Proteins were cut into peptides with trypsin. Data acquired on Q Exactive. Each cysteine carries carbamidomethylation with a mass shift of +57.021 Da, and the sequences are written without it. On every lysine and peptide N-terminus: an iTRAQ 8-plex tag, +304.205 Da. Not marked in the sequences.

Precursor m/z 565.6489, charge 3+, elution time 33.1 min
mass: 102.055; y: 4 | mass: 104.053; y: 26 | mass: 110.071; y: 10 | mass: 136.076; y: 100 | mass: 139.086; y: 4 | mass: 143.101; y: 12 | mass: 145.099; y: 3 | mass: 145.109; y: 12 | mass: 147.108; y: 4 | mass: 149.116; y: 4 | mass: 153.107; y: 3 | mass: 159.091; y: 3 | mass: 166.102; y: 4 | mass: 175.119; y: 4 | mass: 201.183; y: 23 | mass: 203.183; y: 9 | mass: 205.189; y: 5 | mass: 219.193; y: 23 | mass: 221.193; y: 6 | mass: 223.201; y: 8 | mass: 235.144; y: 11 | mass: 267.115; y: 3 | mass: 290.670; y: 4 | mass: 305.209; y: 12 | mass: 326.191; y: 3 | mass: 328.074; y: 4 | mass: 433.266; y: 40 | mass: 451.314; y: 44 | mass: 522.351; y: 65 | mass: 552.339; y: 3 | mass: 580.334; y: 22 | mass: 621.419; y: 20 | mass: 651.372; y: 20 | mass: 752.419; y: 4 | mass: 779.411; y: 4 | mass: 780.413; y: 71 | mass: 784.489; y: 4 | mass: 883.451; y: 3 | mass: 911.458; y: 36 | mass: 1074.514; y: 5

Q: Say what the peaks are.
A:
136.076	imm Y
780.413	b4
522.351	y2
451.314	y1
433.266	b1
911.458	b5
104.053	imm M
580.334	b2
651.372	b3
621.419	y3
305.209	tag ion
1074.514	b6
102.055	imm E
752.419	a4
552.339	a2

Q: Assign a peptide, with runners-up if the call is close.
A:
#1 QFAEMYVAK, probability 99%

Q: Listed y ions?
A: y1, y2 and y3.

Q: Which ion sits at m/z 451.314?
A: The annotation at m/z 451.314 is y1, which stands for the last residue (K), charge 1+.